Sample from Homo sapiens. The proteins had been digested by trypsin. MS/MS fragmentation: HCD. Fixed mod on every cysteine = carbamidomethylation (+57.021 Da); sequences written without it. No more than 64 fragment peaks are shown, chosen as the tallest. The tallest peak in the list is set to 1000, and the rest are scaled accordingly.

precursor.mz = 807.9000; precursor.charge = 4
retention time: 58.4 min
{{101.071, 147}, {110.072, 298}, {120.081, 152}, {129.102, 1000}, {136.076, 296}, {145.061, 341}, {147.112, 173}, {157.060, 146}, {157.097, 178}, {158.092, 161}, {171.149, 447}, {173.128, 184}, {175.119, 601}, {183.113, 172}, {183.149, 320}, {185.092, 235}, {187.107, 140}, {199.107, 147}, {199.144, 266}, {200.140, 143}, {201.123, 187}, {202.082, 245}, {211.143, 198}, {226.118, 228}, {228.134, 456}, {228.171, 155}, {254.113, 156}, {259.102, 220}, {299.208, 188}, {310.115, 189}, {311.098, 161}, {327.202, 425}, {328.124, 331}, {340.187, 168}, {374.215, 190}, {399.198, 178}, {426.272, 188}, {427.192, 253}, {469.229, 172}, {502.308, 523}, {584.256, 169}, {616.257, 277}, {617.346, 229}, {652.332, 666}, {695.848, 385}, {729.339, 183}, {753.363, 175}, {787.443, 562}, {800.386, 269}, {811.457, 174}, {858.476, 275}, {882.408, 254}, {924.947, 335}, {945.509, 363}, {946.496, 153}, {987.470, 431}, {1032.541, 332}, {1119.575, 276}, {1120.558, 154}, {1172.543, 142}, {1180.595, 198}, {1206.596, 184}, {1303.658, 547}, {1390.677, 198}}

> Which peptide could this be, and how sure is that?
SGGGSVGAVVVKQEPLEEDSPSSSSAGLDKAQR, probability 90%

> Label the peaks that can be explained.
int. VG-CO (129.102) | y13++ (652.332) | y1+ (175.119) | y7+ (787.443) | y13+ (1303.658) | y4+ (502.308) | int. VGA (228.134) | int. VV-CO (171.149) | y19++ (987.470) | int. VGAV (327.202) | y14++ (695.848) | y9+ (945.509) | b2+ (145.061) | y10+ (1032.541) | b5-H2O+ (328.124) | int. PL-CO (183.149) | y11+ (1119.575) | y8+ (858.476) | int. VV (199.144) | y17++ (882.408) | b6-H2O+ (427.192) | b3+ (202.082) | int. SP (185.092) | b4+ (259.102) | y14+ (1390.677) | int. PL (211.143) | y3+ (374.215) | y12+ (1206.596) | int. VG (157.097) | y15++ (753.363) | int. EPLE (469.229) | int. PLEED (584.256) | int. EPL (340.187) | y1-NH3+ (158.092) | int. VK (228.171) | immonium Q (101.071) | int. KA (200.140) | int. SV (187.107)

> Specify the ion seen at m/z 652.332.
Ion y13++ is the peak at m/z 652.332: the last 13 residues (PSSSSAGLDKAQR), charge 2+.

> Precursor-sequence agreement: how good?
The computed m/z is 807.9049; the error is therefore -6.1 ppm.